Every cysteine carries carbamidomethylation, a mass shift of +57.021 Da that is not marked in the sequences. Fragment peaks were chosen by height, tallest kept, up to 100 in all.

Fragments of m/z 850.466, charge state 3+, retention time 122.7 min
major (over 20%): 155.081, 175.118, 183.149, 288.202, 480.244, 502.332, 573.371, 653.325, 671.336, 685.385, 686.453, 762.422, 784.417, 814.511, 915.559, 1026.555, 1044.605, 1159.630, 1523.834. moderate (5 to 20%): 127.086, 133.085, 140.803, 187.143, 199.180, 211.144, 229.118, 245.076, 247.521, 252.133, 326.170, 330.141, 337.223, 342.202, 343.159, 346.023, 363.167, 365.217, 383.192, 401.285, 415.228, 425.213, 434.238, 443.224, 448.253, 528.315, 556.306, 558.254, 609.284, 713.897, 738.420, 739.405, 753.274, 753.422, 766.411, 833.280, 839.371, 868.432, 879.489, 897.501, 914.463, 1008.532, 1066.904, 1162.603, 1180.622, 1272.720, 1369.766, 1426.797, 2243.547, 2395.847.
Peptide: LGGGSALDLLEPGPLDETQIATILR 0.99
Elemental formula: C112H189N29O38
Monoisotopic mass: 2548.3748 Da
Explained intensity: 84%
Cleavages seen: 19 of 24
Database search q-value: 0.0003
Protein's organism: Homo sapiens
Measured neutral mass: 2548.376 Da
Residues the ladder does not order: L1-A6
Annotation: 175.118 (y1); 288.202 (y2); 401.285 (y3); 502.332 (y4); 573.371 (y5); 686.453 (y6); 814.511 (y7); 915.559 (y8); 1044.605 (y9); 1159.630 (y10); 1272.720 (y11); 1369.766 (y12); 685.385 (y12++); 1426.797 (y13); 713.897 (y13++); 1523.834 (y14); 762.422 (y14++); 443.224 (b6); 556.306 (b7); 671.336 (b8); 784.417 (b9); 897.501 (b10); 1180.622 (b13); 753.422 (y14-H2O++); 425.213 (b6-H2O); 653.325 (b8-H2O); 766.411 (b9-H2O); 879.489 (b10-H2O); 1008.532 (b11-H2O); 1162.603 (b13-H2O); 415.228 (a6); 528.315 (a7); 127.086 (internal-PG-CO); 155.081 (internal-PG); 183.149 (internal-PL-CO); 211.144 (internal-PL); 229.118 (internal-LD); 245.076 (internal-DE); 252.133 (internal-PGP); 326.170 (internal-PLD); 342.202 (internal-LDL); 365.217 (internal-PGPL); 383.192 (internal-GPLD); 480.244 (internal-PGPLD); 609.284 (internal-PGPLDE)

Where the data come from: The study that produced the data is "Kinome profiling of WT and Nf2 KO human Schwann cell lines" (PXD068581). Taxonomy: Homo sapiens. Experimental condition: strain: hTERT ipn02.3 2lambda Schwann cell line; material: cultured Schwann cells; genotype: NF2 knockout; clone: NF2 knockout clone 3; medium: DMEM with 10% fetal bovine serum; extract: multiplexed kinase inhibitor bead (MIB) enrichment. Proteolysis was carried out with trypsin. Setup: Q Exactive HF, HCD.